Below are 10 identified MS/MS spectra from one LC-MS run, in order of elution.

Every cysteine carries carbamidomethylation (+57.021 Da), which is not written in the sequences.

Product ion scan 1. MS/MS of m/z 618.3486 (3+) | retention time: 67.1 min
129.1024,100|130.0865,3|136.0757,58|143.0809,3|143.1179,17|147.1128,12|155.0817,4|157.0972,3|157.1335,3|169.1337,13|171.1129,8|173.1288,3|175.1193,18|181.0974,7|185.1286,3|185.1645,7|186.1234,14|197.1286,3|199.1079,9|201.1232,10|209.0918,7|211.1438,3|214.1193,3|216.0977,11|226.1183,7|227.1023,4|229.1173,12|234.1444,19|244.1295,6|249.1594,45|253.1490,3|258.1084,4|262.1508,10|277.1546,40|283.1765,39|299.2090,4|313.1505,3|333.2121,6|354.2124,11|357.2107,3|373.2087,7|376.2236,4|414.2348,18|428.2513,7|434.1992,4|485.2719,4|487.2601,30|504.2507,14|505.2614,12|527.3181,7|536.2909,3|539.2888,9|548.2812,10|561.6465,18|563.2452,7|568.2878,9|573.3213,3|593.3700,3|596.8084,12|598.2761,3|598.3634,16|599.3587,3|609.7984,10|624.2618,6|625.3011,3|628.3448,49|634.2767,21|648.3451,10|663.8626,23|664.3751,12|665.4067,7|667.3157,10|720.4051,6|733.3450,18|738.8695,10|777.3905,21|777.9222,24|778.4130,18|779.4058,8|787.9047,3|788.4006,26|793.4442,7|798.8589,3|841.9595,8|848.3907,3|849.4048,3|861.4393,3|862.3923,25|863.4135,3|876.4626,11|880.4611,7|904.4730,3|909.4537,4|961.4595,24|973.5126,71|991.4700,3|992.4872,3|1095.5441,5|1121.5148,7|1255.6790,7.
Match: GLKDIAPGKPVECVITR - 0.99
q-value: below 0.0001 | Taxon: Nematostella vectensis
Identified fragments: 143.1179 a2, 171.1129 b2, 175.1193 y1, 186.1234 y3-H2O²⁺, 199.1079 b4-NH3²⁺, 226.1183 APG internal, 283.1765 PGK internal, 299.2090 b3, 354.2124 APGK internal, 357.2107 LKD internal, 414.2348 b4, 428.2513 KDIA internal, 487.2601 y8²⁺, 527.3181 b5, 561.6465 y15³⁺, 628.3448 y11²⁺, 648.3451 y5, 663.8626 y12²⁺, 720.4051 y13²⁺, 777.3905 y6, 777.9222 y14²⁺, 841.9595 y15²⁺, 876.4626 y7, 973.5126 y8, 1255.6790 y11

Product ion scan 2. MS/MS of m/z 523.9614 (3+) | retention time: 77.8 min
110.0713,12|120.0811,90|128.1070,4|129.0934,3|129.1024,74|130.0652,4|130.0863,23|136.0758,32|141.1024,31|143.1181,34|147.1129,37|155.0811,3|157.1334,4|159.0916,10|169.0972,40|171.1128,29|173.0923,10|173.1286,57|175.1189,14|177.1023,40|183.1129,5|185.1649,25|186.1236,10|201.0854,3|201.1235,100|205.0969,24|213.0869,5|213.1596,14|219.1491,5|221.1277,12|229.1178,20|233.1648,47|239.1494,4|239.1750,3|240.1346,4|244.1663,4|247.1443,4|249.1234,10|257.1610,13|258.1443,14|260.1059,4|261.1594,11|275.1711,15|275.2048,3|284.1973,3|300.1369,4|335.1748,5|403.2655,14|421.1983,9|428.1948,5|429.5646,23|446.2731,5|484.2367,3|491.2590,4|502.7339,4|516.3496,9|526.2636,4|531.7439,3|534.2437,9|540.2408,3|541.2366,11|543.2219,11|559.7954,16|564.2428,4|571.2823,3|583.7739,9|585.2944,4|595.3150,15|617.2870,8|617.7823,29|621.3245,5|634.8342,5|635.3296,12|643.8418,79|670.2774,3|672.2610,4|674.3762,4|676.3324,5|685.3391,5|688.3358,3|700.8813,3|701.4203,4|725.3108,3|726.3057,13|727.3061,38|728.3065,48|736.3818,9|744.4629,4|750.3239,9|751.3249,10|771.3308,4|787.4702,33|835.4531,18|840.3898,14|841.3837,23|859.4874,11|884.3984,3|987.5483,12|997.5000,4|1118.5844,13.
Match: GLIPAMQDEVIKQK - 0.99
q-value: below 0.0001 | Taxon: Nematostella vectensis
Identified fragments: 129.1024 y1-H2O, 130.0863 y1-NH3, 143.1181 a2, 147.1129 y1, 171.1128 b2, 257.1610 y2-H2O, 258.1443 y2-NH3, 275.1711 y2, 284.1973 b3, 300.1369 PAM internal, 403.2655 y3, 428.1948 PAMQ internal, 429.5646 y11³⁺, 516.3496 y4, 543.2219 PAMQD internal, 559.7954 y9²⁺, 595.3150 y10²⁺, 634.8342 y11-H2O²⁺, 635.3296 y11-NH3²⁺, 643.8418 y11²⁺, 672.2610 PAMQDE internal, 744.4629 y6, 859.4874 y7, 987.5483 y8, 1118.5844 y9

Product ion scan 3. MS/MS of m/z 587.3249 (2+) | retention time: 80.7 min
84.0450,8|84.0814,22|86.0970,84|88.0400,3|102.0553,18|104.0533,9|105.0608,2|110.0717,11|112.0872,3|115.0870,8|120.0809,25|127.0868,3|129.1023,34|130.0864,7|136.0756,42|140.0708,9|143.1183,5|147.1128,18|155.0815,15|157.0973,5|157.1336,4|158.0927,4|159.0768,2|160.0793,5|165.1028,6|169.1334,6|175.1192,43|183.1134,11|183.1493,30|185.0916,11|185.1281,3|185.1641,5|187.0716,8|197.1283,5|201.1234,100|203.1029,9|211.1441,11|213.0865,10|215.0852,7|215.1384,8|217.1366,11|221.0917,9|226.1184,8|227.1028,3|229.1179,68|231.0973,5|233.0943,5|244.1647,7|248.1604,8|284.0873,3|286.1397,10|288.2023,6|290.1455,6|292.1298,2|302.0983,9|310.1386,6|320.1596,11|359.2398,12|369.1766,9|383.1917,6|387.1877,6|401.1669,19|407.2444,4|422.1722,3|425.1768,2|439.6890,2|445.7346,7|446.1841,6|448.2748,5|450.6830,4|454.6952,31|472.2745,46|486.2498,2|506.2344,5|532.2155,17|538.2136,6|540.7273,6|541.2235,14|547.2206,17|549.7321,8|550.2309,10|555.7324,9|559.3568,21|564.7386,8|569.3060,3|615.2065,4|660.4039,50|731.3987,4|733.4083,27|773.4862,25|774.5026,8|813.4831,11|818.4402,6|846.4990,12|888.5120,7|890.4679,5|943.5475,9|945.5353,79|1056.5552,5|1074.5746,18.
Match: VEGDITSIALR - 0.99
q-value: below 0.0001 | Taxon: Nematostella vectensis
Identified fragments: 84.0450 E-H2O immonium, 86.0970 L/I immonium, 88.0400 D immonium, 102.0553 E immonium, 112.0872 R-NH3 immonium, 157.1336 IA-CO internal, 158.0927 y1-NH3, 159.0768 EG-CO internal, 175.1192 y1, 185.1281 IA internal, 187.0716 EG internal, 197.1283 IT-H2O internal, 201.1234 a2, 215.1384 IT internal, 229.1179 b2, 284.0873 EGD-H2O internal, 286.1397 b3, 288.2023 y2, 302.0983 EGD internal, 359.2398 y3, 387.1877 GDIT internal, 401.1669 b4, 559.3568 y5, 660.4039 y6, 773.4862 y7, 888.5120 y8, 945.5353 y9, 1074.5746 y10

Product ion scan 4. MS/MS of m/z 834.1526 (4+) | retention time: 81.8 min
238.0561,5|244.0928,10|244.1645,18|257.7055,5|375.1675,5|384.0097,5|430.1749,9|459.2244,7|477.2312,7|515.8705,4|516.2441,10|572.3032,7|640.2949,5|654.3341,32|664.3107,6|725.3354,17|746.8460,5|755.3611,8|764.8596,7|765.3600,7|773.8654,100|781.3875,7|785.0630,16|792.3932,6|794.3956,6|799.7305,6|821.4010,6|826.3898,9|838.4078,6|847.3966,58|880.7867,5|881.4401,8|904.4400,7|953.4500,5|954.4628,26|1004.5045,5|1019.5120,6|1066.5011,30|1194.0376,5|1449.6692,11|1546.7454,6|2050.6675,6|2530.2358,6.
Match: FAGQHIPDSPYNVTIFPPSGHLQHSEGDASK - 0.90
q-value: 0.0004 | Taxon: Nematostella vectensis
Identified fragments: 244.0928 GDA internal, 375.1675 PYN internal, 459.2244 y5-H2O, 477.2312 y5, 516.2441 y15³⁺, 654.3341 b6, 664.3107 b12²⁺, 725.3354 y14²⁺, 755.3611 b14-H2O²⁺, 764.8596 y15-H2O²⁺, 765.3600 y15-NH3²⁺, 773.8654 y15²⁺, 794.3956 y22³⁺, 838.4078 y16-H2O²⁺, 847.3966 y16²⁺, 953.4500 b9, 954.4628 y18²⁺, 1449.6692 y14, 1546.7454 y15

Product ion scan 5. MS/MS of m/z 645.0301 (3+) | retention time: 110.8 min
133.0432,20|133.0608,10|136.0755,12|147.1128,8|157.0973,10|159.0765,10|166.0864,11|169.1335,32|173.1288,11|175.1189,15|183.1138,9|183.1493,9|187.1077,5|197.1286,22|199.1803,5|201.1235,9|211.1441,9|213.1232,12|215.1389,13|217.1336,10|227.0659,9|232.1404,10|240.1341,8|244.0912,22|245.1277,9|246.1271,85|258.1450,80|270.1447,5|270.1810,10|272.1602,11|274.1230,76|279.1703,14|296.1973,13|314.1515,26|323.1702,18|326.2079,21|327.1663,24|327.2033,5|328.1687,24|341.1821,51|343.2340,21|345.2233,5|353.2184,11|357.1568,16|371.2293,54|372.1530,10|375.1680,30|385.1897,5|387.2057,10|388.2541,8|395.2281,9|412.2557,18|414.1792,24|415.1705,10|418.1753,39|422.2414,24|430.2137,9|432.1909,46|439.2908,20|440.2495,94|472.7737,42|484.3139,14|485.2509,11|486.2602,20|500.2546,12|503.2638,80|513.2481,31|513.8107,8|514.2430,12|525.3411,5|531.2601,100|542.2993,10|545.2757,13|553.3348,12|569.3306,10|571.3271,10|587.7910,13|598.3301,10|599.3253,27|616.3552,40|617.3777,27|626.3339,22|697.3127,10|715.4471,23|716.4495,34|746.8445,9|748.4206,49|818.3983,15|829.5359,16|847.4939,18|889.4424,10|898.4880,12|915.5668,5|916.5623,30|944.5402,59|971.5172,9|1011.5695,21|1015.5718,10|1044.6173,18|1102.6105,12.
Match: VSSLSLPFSAPVSSNLTVK - 0.90
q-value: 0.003 | Taxon: Nematostella vectensis
Identified fragments: 147.1128 y1, 187.1077 b2, 279.1703 y5-NH3²⁺, 472.7737 y9²⁺, 569.3306 b6-H2O, 748.4206 y7, 847.4939 y8, 944.5402 y9, 971.5172 b10-H2O, 1015.5718 y10, 1102.6105 y11

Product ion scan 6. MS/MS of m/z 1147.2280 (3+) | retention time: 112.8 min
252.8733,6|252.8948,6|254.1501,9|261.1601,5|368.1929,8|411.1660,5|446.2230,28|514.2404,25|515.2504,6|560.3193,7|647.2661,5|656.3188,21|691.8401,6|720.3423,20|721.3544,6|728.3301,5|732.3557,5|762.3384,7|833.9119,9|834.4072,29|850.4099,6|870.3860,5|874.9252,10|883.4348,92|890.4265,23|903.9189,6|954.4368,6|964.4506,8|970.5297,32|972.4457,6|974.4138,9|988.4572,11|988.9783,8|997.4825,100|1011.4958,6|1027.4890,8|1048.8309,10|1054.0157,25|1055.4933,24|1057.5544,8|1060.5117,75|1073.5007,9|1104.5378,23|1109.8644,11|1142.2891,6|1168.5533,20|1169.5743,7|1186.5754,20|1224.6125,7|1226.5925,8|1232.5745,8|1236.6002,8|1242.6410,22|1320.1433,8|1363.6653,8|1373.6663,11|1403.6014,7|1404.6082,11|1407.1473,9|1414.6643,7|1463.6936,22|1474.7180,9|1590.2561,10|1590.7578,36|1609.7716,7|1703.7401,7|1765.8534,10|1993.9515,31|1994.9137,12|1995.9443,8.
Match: IFPGVNSSGEMLTIPMPGHTMGQSPEAIASVQR - 0.90
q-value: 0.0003 | Taxon: Nematostella vectensis
Identified fragments: 254.1501 PGV internal, 261.1601 b2, 368.1929 PGVN internal, 560.3193 y5, 874.9252 y17-NH3²⁺, 883.4348 y17²⁺, 970.5297 y9, 988.4572 b10, 988.9783 y19-NH3²⁺, 997.4825 y19²⁺, 1054.0157 y20²⁺, 1057.5544 y10, 1060.5117 y31³⁺, 1104.5378 y21²⁺, 1224.6125 y12-H2O, 1226.5925 y23²⁺, 1232.5745 b12, 1242.6410 y12, 1373.6663 y13, 1463.6936 y28²⁺, 1474.7180 y14, 1590.2561 y31²⁺, 1590.7578 y31²⁺ 13C, 1765.8534 y17, 1993.9515 y19

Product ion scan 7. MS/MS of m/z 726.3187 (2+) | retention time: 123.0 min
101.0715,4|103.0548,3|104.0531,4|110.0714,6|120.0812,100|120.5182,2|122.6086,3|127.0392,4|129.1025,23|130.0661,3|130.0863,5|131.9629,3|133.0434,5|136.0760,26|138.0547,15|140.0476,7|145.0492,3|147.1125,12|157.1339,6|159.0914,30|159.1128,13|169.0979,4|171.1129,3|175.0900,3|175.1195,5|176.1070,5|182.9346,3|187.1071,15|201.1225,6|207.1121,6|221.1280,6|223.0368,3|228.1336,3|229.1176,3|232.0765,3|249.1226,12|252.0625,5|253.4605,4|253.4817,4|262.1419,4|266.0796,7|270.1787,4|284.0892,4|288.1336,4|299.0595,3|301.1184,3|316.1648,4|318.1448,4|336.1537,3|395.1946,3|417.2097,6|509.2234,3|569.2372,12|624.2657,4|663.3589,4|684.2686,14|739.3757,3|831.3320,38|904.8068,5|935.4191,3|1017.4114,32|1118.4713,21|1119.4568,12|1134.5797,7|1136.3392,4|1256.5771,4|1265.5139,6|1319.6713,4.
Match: VSFTWFDCFDK - 0.99
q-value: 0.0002 | Taxon: Nematostella vectensis
Identified fragments: 120.0812 F immonium, 129.1025 y1-H2O, 130.0863 y1-NH3, 133.0434 C(cam) immonium, 147.1125 y1, 159.0914 W immonium, 159.1128 a2, 169.0979 b2-H2O, 187.1071 b2, 221.1280 FT-CO internal, 249.1226 FT internal, 262.1419 y2, 288.1336 TW internal, 316.1648 b3-H2O, 318.1448 SFT-H2O internal, 336.1537 SFT internal, 417.2097 b4-H2O, 569.2372 y4, 624.2657 y9-H2O²⁺, 684.2686 y5, 831.3320 y6, 1017.4114 y7

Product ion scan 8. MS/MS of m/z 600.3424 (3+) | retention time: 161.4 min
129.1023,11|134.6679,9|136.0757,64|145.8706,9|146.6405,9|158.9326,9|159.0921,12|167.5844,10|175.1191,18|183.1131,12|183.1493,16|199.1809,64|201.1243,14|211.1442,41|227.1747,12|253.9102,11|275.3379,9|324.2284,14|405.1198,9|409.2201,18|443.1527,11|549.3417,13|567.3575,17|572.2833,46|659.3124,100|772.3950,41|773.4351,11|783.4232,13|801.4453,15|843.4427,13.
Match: LIPLLAATYALSYFSR - 0.99
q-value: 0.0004 | Taxon: Nematostella vectensis
Identified fragments: 136.0757 Y immonium, 175.1191 y1, 183.1131 LS-H2O internal, 183.1493 IP-CO internal, 199.1809 a2, 201.1243 LS internal, 211.1442 IP internal, 227.1747 b2, 324.2284 b3, 409.2201 y3, 572.2833 y4, 659.3124 y5, 772.3950 y6, 843.4427 y7

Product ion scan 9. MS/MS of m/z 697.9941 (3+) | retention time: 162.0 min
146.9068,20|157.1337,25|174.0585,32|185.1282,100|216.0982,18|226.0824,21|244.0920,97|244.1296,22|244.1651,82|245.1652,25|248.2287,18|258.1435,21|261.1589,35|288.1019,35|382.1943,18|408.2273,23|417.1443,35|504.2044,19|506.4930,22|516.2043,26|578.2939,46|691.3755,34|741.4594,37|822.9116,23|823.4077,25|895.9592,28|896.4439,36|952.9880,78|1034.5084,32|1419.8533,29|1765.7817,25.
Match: [+42.0106]-MNEVQWEVDDLLNGYPK - 0.99
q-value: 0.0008 | Taxon: Nematostella vectensis
Identified fragments: 174.0585 b1, 244.1651 y2, 288.1019 b2, 417.1443 b3, 578.2939 y5, 691.3755 y6, 1034.5084 y9

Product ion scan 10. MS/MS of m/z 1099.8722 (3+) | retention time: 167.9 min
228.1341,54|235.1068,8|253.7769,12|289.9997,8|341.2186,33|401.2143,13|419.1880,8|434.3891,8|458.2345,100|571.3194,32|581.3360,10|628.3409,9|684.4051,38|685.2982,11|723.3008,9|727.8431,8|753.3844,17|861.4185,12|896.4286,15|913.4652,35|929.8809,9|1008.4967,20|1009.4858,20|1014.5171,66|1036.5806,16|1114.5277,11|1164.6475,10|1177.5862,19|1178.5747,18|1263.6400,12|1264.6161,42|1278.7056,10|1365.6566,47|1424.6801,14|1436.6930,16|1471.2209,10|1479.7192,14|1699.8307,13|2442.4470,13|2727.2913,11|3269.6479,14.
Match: LNIAMSFFVDHLYFYATSYTNDILGPER - 0.90
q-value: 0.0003
Identified fragments: 228.1341 b2, 235.1068 SF internal, 341.2186 b3, 401.2143 y3, 458.2345 y4, 571.3194 y5, 684.4051 y6, 913.4652 y8, 1008.4967 b17-H2O²⁺, 1014.5171 y9, 1177.5862 y10, 1178.5747 y20-H2O²⁺, 1264.6161 y11, 1365.6566 y12, 1436.6930 y13, 2727.2913 b23

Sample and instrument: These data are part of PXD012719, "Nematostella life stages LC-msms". The biological material was derived from Nematostella vectensis. The protease here was trypsin. Peptides were fragmented with HCD and the spectra were recorded on Q Exactive.